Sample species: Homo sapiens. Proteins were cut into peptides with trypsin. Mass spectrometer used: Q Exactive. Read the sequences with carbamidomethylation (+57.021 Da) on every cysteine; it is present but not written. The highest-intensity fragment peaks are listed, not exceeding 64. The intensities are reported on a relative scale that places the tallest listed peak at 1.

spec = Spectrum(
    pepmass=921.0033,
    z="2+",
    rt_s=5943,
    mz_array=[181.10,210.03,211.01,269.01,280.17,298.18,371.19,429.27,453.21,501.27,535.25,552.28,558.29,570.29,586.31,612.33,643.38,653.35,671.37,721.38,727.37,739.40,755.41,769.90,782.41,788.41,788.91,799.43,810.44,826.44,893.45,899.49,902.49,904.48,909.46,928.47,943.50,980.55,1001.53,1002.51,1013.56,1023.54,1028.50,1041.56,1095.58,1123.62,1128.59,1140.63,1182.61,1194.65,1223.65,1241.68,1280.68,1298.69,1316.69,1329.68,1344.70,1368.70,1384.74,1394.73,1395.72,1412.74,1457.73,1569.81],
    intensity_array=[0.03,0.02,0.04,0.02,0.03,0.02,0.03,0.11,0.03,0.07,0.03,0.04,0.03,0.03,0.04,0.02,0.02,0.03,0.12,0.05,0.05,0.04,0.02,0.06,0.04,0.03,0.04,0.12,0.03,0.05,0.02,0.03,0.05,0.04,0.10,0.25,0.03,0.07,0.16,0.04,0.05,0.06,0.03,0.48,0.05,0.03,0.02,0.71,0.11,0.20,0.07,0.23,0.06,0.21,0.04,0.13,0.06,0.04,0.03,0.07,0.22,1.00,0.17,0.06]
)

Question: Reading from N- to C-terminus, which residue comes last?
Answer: Leucine or isoleucine (L/I).

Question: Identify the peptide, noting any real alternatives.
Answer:
1. SKVDQIQEIVTGNPTVI, probability 0.99

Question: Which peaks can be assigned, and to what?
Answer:
b13 1412.74
b10 1140.63
b9 1041.56
b8 928.47
b11 1241.68
b13-NH3 1395.72
b12 1298.69
b7 799.43
b6 671.37
y4 429.27
b13-H2O 1394.73
b9-H2O 1023.54
b12-H2O 1280.68
b7-NH3 782.41
a13 1384.74
internal IQE 371.19
b5 558.29
a6 643.38
b3-NH3 298.18

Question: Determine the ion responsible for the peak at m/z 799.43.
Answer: At m/z 799.43: b7, corresponding to the first 7 residues (SKVDQIQ), charge 1+.